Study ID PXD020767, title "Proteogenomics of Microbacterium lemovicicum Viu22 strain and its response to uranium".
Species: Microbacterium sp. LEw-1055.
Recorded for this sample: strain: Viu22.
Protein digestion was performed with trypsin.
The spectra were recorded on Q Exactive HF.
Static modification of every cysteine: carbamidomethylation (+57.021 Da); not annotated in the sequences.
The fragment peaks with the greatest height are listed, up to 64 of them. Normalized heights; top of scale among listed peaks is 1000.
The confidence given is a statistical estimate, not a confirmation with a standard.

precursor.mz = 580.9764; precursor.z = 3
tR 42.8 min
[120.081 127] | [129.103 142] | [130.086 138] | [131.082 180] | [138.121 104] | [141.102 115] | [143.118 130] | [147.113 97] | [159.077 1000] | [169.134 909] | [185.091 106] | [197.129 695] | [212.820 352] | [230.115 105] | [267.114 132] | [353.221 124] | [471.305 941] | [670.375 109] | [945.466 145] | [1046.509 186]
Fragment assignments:
m/z 471.305: y4
m/z 945.466: y8
m/z 1046.509: y9 +T
m/z 159.077: b2 +TG
m/z 230.115: b3 +A
m/z 131.082: a2
m/z 169.134: internal-PV-CO
m/z 197.129: internal-PV
m/z 353.221: internal-PVVG
ID: TGAPVVGITTEEDPKAR - 90%
Modifications: none
Error: +1.1 ppm
Explained intensity: 73%
Cleavages seen: 5 of 16
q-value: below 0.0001